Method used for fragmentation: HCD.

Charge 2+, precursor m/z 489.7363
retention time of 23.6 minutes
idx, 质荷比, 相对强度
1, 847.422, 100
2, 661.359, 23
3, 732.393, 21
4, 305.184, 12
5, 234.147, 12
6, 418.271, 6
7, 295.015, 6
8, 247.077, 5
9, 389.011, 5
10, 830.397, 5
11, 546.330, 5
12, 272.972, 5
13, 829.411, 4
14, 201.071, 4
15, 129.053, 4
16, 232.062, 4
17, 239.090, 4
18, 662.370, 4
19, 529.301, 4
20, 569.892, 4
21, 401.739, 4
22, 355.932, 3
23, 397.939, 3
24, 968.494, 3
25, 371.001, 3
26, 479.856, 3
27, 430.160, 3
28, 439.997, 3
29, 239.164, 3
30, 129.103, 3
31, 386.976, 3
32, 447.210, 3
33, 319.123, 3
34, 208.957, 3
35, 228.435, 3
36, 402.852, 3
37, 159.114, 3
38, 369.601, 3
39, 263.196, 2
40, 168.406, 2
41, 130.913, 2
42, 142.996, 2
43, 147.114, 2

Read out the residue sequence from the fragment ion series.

Precursor (2+) at m/z 489.7363: neutral mass 977.458 Da.

y series, read from the C-terminus, beginning at water plus a proton (19.018):
y1 147.114: +128.096 = K
y2 234.147: +87.033 = S
y3 305.184: +71.037 = A
y4 418.271: +113.087 = L/I
y5 546.330: +128.059 = Q
y6 661.359: +115.029 = D
y7 732.393: +71.034 = A
y8 847.422: +115.029 = a mass that would fit D
MH+ - last y ion: 131.04 = M

Result: M<gap 115.029>ADQLASK, incomplete where a mass is shown. I and L are not distinguished.

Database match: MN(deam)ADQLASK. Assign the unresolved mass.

The gap of 115.029 is N(deam), calculated 115.027.
Peptide mass: 977.449 Da (calculated).

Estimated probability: 99%
Peak assignments:
- y(1)-H2O, 129.103
- y(1), 147.114
- y(2), 234.147
- b(2), 247.077
- y(3), 305.184
- y(4), 418.271
- internal N(deam)ADQ, 430.160
- y(5)-NH3, 529.301
- y(5), 546.330
- y(6), 661.359
- y(7), 732.393
- y(8)-H2O, 829.411
- y(8)-NH3, 830.397
- y(8), 847.422